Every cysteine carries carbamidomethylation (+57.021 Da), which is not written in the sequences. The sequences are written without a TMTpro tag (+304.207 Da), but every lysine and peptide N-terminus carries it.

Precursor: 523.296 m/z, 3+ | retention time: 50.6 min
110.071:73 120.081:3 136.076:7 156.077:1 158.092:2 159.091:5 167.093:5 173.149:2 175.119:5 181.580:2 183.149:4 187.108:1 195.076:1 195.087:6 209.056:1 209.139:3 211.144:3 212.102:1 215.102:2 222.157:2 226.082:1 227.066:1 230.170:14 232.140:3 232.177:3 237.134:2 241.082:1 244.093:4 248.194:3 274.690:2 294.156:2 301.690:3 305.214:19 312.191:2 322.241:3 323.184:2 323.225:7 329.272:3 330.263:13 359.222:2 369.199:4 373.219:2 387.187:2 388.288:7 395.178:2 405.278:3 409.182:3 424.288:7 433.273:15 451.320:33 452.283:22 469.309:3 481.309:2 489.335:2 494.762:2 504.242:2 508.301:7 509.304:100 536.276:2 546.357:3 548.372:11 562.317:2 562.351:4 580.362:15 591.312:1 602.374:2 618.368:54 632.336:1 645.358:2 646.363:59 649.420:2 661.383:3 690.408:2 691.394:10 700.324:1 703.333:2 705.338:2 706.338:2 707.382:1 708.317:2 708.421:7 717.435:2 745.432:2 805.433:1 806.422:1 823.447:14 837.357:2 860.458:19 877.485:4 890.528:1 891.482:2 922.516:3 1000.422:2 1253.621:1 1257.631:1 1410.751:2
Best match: FGHVDQEK
Confidence: 99%
Alternative assignments: none
Modifications: only the fixed ones; Calculated monoisotopic mass: 1566.8651 Da; Intensity explained: 71%; Bonds covered: 7 of 7; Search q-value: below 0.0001
Matched peaks:
* 451.320 = y1
* 580.362 = y2
* 708.421 = y3
* 823.447 = y4
* 922.516 = y5
* 452.283 = b1
* 509.304 = b2
* 646.363 = b3
* 745.432 = b4
* 373.219 = b4(2+)
* 860.458 = b5
* 494.762 = b6(2+)
* 562.351 = y2-H2O
* 690.408 = y3-H2O
* 691.394 = y3-NH3
* 805.433 = y4-H2O
* 806.422 = y4-NH3
* 424.288 = a1
* 481.309 = a2
* 618.368 = a3
* 717.435 = a4
* 167.093 = internal GH-CO
* 187.108 = internal VD-CO
* 195.087 = internal GH
* 209.139 = internal HV-CO
* 215.102 = internal VD
* 237.134 = internal HV
* 244.093 = internal DQ
* 294.156 = internal GHV
* 409.182 = internal GHVD
* 110.071 = H immonium
* 120.081 = F immonium
* 305.214 = cleaved tag

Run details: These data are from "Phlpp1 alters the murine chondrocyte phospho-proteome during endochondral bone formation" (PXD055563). The origin of the sample is Mus musculus. The digestion used trypsin. MS instrument: Orbitrap Fusion Lumos.